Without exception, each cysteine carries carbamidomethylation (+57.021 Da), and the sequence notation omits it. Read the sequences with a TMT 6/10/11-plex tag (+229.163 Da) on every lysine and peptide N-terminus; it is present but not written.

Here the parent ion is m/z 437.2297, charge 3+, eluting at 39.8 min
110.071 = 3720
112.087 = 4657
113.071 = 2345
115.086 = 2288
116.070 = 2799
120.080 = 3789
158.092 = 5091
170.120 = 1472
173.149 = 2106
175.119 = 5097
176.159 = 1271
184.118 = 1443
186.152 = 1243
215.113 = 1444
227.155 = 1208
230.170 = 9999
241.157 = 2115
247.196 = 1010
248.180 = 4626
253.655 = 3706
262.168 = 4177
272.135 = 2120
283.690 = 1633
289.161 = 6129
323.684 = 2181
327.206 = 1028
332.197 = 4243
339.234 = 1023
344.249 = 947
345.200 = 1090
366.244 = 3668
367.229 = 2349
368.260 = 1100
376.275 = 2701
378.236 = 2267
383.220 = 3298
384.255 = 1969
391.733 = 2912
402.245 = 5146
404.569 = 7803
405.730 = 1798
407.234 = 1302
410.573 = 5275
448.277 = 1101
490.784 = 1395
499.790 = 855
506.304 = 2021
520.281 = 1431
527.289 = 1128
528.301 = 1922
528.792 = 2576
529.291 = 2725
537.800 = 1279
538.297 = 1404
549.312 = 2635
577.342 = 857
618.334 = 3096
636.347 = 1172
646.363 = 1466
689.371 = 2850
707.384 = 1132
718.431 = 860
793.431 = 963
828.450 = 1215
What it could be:
1. HRAS(+79.97)FLGGR: high
PTMs: phosphorylation on S4
Chemical formula: C51[13C]4H90N18[15N]O16P
Share of listed intensity explained: 54%
Bond coverage: 6 of 8
Source protein: Protein ABHD15 (ABHD15, Q6UXT9)
Residues: 431-439
Taxon: Homo sapiens
Stretches of unproven order: A3-S4
Peaks accounted for:
175.119: y1+
289.161: y3+
402.245: y4+
549.312: y5+
367.229: b1+
184.118: b1++
262.168: b2++
158.092: y1-NH3+
215.113: y2-NH3+
272.135: y3-NH3+
618.334: y6-H3PO4+
689.371: y7-H3PO4+
506.304: b2-NH3+
253.655: b2-NH3++
577.342: b3-NH3+
332.197: b4-H3PO4++
405.730: b5-H3PO4++
490.784: b7-H3PO4++
339.234: a1+
404.569: precursor-H3PO4+++
110.071: imm. H
112.087: imm. R-NH3
120.080: imm. F
230.170: intact tag

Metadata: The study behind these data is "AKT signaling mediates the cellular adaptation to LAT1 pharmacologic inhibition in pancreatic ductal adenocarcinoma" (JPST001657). Sample from Homo sapiens. The peptides result from digestion with trypsin. The mass spectrometer was Q Exactive.